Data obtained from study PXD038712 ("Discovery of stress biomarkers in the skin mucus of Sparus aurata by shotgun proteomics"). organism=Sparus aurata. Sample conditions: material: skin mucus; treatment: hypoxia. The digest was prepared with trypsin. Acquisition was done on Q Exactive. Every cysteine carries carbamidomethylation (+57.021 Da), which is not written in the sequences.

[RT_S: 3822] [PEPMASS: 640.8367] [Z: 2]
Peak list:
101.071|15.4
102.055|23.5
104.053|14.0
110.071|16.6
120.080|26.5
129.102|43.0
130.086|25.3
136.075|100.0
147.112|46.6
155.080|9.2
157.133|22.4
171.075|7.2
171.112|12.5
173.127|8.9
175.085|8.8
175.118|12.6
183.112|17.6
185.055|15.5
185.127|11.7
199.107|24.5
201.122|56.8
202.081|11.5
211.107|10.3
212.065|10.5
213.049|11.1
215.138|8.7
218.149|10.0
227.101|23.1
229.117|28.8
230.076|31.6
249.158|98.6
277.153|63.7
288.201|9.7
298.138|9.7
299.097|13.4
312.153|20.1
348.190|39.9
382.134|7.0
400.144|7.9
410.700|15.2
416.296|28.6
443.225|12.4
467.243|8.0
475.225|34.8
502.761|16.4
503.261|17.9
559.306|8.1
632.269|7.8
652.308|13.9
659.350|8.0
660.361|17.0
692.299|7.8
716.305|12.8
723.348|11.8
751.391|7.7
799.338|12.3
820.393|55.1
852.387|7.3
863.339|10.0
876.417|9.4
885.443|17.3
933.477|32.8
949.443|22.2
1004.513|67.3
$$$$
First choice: YLAICEDLRK
Confidence: 99%
Next best: -
Protein match: Keratin 97 (LOC115578798, A0A671TRP5)
Location: 117-126
Protein's organism: Sparus aurata
Neutral mass: 1279.659 Da
Peaks accounted for:
y1 147.112
y3 416.296
y5 660.361
y6 820.393
y6++ 410.700
y7 933.477
y7++ 467.243
y8 1004.513
y8++ 502.761
y9++ 559.306
b2 277.153
b3 348.190
y1-H2O 129.102
y1-NH3 130.086
a2 249.158
int(LA-CO) 157.133
int(LA) 185.127
imm. E 102.055
imm. Y 136.075
y8++ iso1 503.261
Apparently also in the isolation window: EVTPEAMQM[Oxidation]VK (2+), giving b2 229.117, y5 652.308, y6 723.348, y7 852.387, y8 949.443